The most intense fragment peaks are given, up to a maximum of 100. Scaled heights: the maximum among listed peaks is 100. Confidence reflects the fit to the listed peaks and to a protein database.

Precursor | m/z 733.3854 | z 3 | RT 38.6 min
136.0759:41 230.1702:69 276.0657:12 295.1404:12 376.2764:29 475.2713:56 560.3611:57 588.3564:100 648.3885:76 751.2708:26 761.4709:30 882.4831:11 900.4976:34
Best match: [TMT6plex]-STGLPGGTYC[Carbamidomethyl]DVISGQK[TMT6plex]
P(correct): 90%
Mods: a TMT 6/10/11-plex tag on the N-terminus, carbamidomethylation on C10 and a TMT 6/10/11-plex tag on K17; Formula: C89[13C]8H158N22[15N]2O31S; Theoretical neutral mass: 2197.1455 Da; Precursor mass error: -5.0 ppm; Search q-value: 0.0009; Protein match: Alpha-amylase (amy2a, Q6P5J0); Position in protein: 457-473; Precursor neutral mass: 2197.134 Da; Specificity: one end was not made by the enzyme
Matched peaks: 136.0759 (imm. Y); 230.1702 (whole tag); 276.0657 (C[Carbamidomethyl]D internal); 376.2764 (y1); 475.2713 (b3); 560.3611 (a4); 588.3564 (b4); 648.3885 (y4); 761.4709 (y5); 882.4831 (b8-H2O); 900.4976 (b8)

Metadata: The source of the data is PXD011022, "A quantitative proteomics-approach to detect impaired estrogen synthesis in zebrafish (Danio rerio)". Sample: Danio rerio. Sample details: material: liver; time: 21 days exposure. Proteolysis was carried out with trypsin. The mass spectrometer was Q Exactive.